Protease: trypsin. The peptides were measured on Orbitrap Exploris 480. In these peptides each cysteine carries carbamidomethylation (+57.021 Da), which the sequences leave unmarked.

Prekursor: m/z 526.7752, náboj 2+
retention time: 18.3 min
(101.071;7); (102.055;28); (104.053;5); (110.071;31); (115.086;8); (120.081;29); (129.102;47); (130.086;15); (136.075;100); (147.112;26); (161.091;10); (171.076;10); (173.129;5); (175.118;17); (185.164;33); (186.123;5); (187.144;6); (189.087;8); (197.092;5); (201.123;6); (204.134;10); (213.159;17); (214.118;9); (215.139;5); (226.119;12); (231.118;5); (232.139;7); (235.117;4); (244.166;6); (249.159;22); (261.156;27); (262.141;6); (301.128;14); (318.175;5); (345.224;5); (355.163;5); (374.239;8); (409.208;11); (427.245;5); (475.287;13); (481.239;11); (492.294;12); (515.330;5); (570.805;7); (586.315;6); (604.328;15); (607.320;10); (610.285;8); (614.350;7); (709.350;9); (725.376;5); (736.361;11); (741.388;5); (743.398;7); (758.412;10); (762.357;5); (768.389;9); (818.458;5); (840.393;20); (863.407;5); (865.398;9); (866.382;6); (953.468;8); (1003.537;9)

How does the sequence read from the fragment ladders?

Precursor at m/z 526.7752 and 2+, hence neutral mass 1051.536 Da.

Stepping through the y ions from the C-terminus, beginning from water plus a proton (19.018):
y1 147.112: +128.094 = K
y2 261.156: +114.044 = N
y3 318.175: +57.019 = G
y4 481.239: +163.064 = Y
y5 610.285: +129.046 = E
y6 709.350: +99.065 = V
y7 840.393: +131.043 = M
y8 953.468: +113.075 = L/I
The gap from the last y ion to the whole peptide (MH+) is 99.08, which corresponds to V

The peptide in the match is VLMVEYGNK, at 1051.537 Da by calculation. The ladders do not distinguish L from I.

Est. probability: 0.99
Fragment annotation:
136.075	imm Y
129.102	y(1)-H2O+
185.164	a(2)+
102.055	imm E
261.156	y(2)+
147.112	y(1)+
840.393	y(7)+
213.159	b(2)+
130.086	y(1)-NH3+
481.239	y(4)+
709.350	y(6)+
610.285	y(5)+
953.468	y(8)+
104.053	imm M
318.175	y(3)+